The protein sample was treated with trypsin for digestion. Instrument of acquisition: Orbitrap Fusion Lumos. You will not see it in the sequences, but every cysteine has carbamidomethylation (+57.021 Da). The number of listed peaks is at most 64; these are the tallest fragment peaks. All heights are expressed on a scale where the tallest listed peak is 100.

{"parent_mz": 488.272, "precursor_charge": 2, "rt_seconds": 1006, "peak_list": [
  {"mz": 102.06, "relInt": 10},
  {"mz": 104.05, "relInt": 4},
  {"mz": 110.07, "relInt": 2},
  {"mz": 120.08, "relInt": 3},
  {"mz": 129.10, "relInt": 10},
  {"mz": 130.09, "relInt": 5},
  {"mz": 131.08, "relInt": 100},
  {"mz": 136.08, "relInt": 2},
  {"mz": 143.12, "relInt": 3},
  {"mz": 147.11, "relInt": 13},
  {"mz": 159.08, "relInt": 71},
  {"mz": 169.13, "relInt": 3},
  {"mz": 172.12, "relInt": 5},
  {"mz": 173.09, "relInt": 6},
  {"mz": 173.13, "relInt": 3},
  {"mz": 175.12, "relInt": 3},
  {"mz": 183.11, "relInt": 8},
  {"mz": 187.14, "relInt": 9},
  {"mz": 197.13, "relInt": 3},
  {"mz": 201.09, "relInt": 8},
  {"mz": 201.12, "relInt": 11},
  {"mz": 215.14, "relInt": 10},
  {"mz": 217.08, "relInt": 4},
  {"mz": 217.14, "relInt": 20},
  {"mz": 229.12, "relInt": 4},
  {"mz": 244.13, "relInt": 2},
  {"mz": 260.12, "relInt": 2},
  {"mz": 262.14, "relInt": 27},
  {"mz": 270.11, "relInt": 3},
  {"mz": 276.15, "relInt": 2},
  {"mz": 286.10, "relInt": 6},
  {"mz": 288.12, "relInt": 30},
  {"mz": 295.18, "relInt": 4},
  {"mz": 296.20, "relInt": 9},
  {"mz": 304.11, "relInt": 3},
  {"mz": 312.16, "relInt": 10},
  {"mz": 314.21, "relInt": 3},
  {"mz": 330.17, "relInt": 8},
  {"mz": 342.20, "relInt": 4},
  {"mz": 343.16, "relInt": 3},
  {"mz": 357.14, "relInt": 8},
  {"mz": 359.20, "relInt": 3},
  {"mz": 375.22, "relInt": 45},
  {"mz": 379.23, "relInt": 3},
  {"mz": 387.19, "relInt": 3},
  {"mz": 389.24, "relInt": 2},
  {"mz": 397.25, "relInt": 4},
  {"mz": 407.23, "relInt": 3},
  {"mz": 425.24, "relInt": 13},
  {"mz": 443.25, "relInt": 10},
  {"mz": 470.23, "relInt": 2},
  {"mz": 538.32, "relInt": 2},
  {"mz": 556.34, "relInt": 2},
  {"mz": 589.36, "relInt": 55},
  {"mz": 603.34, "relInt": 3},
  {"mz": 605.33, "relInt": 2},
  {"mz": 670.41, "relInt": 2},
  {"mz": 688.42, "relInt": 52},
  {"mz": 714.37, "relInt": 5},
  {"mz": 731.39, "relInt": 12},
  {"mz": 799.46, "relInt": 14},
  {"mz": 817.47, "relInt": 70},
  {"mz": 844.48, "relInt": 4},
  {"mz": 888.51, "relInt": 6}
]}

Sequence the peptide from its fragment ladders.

Precursor: m/z 488.272; charge: 2+; neutral mass: 974.529 Da.

For the y series, read from the C-terminus and start from water plus a proton (19.018):
y1 147.11: +128.09 = K
y2 262.14: +115.03 = D
y3 375.22: +113.08 = L/I
y5 589.36: +214.14 = possibly L/I + T (order not shown)
y6 688.42: +99.06 = V
y7 817.47: +129.05 = E
y8 888.51: +71.04 = A
The gap from the last y ion to the whole peptide (MH+) is 87.03, which corresponds to S

Start at 1.007 (a proton) and follow the b series from the N-terminus:
b2 159.08: +158.07 = possibly A + S, or G + T (order not shown)
b3 288.12: +129.04 = E
b4 387.19: +99.07 = V

Partial sequence: SAEV{214.14}LDK. L = Leu or Ile.

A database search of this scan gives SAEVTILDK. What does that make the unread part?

TI weighs 214.132, for the gap of 214.14.
Total: 974.528 Da calculated, 974.529 Da from the precursor.

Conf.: secure, 99%
Annotation:
mz,ion
102.06,immonium E
129.10,y1-H2O+
130.09,y1-NH3+
131.08,a2+
147.11,y1+
159.08,b2+
173.09,int AE-CO
173.13,int VT-CO
183.11,int VT-H2O
187.14,int TI-CO
197.13,int TI-H2O
201.09,int AE
201.12,int VT
215.14,int TI
229.12,int EV
244.13,y2-H2O+
260.12,a3+
262.14,y2+
270.11,b3-H2O+
288.12,b3+
295.18,y5++
296.20,int VTI-H2O
312.16,int EVT-H2O
314.21,int VTI
330.17,int EVT
342.20,int ILD
359.20,a4+
375.22,y3+
387.19,b4+
443.25,int EVTI
470.23,b5-H2O+
589.36,y5+
670.41,y6-H2O+
688.42,y6+
799.46,y7-H2O+
817.47,y7+
888.51,y8+